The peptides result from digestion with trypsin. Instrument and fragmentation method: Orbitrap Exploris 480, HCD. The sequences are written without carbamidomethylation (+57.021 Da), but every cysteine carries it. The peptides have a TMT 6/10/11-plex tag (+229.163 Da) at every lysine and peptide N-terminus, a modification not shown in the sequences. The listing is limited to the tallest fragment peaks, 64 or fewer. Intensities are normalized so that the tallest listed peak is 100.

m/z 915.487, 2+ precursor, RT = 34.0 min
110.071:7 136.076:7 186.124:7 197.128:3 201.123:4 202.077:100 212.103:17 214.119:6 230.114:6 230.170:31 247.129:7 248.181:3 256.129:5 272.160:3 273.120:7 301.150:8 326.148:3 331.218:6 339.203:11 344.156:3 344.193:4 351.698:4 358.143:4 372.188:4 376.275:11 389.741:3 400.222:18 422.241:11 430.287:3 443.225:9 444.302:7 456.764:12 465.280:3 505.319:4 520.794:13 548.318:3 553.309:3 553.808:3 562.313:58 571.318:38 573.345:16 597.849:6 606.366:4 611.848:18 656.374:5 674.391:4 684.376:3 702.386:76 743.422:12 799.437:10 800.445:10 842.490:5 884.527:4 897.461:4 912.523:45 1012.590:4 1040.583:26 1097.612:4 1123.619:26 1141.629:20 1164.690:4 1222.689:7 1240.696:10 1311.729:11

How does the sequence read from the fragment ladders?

The precursor's neutral mass is 1828.959 Da, given m/z 915.487 and charge 2+.

The b-ion series, read from the N-terminus, with a start of 1.007 (one proton):
b1 331.218: +330.211 = T with the terminal +229.16
b2 444.302: +113.084 = L/I
b3 573.345: +129.043 = E
b4 702.386: +129.041 = E
b5 799.437: +97.051 = P
b6 912.523: +113.086 = L/I
b7 1040.583: +128.060 = Q
b8 1141.629: +101.046 = T
b9 1240.696: +99.067 = V
b10 1311.729: +71.033 = A
From the final b ion to the whole peptide (MH+ minus water): 500.23 = a stretch of undetermined residues

Partial sequence: TLEEPLQTVA{500.23}. L stands for leucine or isoleucine, which have the same mass.

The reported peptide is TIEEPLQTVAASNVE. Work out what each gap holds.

500.23: ASNVE, 500.223 by calculation
The peptide's calculated mass is 1828.962 Da.

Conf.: very high
Peaks accounted for:
  247.13 y2 +VE
  331.22 b1 +T
  444.30 b2 +I
  573.35 b3 +E
  702.39 b4 +E
  799.44 b5 +P
  912.52 b6 +L
  1040.58 b7 +Q
  1141.63 b8 +T
  1240.70 b9 +V
  1311.73 b10 +A
  684.38 b4-H2O
  1123.62 b8-H2O
  1222.69 b9-H2O
  674.39 a4
  884.53 a6
  1012.59 a7
  212.10 int(AAS-H2O)
  230.11 int(AAS)
  272.16 int(TVA)
  273.12 int(ASN)
  301.15 int(SNV)
  339.20 int(PLQ)
  344.16 int(AASN)
  372.19 int(ASNV)
  230.17 whole tag
  800.45 b5 iso1